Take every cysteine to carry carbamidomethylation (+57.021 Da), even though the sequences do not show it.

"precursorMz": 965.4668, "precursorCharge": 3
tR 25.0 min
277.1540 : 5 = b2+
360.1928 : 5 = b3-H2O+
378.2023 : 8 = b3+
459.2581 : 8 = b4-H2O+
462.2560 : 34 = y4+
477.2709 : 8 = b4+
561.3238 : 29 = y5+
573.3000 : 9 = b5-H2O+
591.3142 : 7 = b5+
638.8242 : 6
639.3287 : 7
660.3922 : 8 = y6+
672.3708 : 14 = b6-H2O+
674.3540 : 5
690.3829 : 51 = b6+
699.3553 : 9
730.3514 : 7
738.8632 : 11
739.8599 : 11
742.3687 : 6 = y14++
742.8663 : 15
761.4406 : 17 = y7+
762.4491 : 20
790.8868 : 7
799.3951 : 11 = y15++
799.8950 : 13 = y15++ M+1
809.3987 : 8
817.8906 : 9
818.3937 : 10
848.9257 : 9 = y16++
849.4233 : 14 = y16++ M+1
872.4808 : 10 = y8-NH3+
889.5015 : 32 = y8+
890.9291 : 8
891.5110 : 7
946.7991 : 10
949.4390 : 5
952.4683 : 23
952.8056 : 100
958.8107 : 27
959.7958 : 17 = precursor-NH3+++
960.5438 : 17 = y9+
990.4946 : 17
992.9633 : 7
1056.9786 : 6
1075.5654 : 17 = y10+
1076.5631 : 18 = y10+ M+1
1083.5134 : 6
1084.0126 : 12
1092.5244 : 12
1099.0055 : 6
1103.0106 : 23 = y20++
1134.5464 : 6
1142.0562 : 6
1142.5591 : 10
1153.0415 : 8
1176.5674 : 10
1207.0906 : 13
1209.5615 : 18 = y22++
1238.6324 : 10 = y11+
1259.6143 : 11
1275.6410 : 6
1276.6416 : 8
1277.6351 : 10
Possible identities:
  IYTVNVGNEWVNSGTYDAQTVVDTVK + a sodium ion in place of a proton (+21.982 Da) (site open) | 90%

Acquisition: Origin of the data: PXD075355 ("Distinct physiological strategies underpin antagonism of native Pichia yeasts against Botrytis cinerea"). Species listed for the study: Pichia kudriavzevii and Pichia kluyveri. Recorded for this sample: material: cells from culture; treatment: mono-culture. Proteins were subjected to digestion with trypsin. Which instrument? timsTOF Pro.